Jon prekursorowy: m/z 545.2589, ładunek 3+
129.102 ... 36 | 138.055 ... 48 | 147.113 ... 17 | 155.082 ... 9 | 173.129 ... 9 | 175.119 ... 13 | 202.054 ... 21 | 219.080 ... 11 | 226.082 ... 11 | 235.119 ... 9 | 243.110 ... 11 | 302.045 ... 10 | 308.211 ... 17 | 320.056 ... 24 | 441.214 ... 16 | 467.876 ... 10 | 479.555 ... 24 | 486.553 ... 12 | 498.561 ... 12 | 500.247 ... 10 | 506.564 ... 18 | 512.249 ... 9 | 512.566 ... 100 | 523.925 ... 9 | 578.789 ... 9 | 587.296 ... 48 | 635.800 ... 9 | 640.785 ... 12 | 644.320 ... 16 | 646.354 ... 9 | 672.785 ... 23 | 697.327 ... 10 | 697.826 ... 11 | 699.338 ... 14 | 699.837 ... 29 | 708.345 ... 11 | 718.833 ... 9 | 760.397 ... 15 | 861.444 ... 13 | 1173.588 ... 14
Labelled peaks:
ion	m/z
y1-H2O	129.102
y1	147.113
b2-CH4SO	155.082
b2	219.080
internal-DERV	500.247
prec-CH4SO+++	523.925
y10-NH3++	578.789
y10++	587.296
y11-NH3++	635.800
y11++	644.320
y5	646.354
y12-H2O++	699.338
y12-NH3++	699.837
y12++	708.345
y6	760.397
y7	861.444
y10	1173.588
Leading candidate: AM(ox)QNPNTTNDERVK
Reliability: 99%
Alternatives: none close
PTMs: oxidation on M2
Theoretical neutral mass: 1632.7526 Da
Precursor mass error: +1.4 ppm
Backbone bonds with an ion: 7 of 13
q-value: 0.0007
Protein match: carnitine O-palmitoyltransferase (whd, Q9V3K9)
Residues: 615-628
Precursor neutral mass: 1632.755 Da

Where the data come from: Source organism: Drosophila melanogaster. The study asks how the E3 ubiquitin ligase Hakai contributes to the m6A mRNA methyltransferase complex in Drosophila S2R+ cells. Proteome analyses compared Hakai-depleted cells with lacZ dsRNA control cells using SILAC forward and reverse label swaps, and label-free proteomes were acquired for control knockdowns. Sample conditions: strain: S2R+; material: cells; genotype: control knockdown (lacZ dsRNA). Enzymatic digestion was performed using trypsin. Note that the data were acquired on Q Exactive Plus with HCD fragmentation.